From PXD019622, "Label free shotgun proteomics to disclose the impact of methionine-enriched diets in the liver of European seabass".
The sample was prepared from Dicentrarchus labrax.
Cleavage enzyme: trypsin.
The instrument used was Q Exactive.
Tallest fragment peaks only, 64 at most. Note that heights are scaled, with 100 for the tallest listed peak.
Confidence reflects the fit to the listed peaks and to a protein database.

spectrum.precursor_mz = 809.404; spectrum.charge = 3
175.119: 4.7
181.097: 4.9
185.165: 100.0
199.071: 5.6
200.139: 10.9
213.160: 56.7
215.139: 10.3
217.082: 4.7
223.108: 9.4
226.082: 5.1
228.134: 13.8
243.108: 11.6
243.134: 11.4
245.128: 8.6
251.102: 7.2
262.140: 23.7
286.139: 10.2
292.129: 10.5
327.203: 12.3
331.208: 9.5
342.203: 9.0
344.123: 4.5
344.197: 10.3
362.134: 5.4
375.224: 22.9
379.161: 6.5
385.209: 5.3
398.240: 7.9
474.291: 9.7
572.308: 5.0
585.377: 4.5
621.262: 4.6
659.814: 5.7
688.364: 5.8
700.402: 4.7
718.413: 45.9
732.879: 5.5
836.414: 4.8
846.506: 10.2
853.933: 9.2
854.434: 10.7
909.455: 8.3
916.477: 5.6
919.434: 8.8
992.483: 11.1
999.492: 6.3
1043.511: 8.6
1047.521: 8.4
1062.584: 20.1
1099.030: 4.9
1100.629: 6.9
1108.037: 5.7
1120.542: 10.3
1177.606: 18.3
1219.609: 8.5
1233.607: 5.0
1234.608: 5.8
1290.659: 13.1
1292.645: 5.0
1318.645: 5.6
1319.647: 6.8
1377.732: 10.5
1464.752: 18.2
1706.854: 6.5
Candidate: VLESYQNQSSLDSEKPFVLDK, probability 0.99
Modifications: none; Elemental formula: C107H168N26O38; Intensity explained: 67%; Neutral mass: 2425.190 Da
Explained peaks: 185.165 (a2); 213.160 (b2); 718.413 (y6); 262.140 (y2); 375.224 (y3); 1062.584 (y9); 1177.606 (y10); 1464.752 (y13); 243.108 (internal QN); 243.134 (internal LE); 854.434 (y15++ 13C); 292.129 (internal YQ); 1377.732 (y12); 215.139 (internal LE-CO); 344.197 (internal PFV); 846.506 (y7); 474.291 (y4); 223.108 (internal SY-CO); 853.933 (y15++); 342.203 (b3); 245.128 (internal PF); 909.455 (y16-NH3++); 251.102 (internal SY); 379.161 (internal SYQ); 1706.854 (y15); 999.492 (y17++); 199.071 (internal ES-H2O); 732.879 (y13++); 572.308 (internal PFVLD); 217.082 (internal ES); 700.402 (y6-H2O)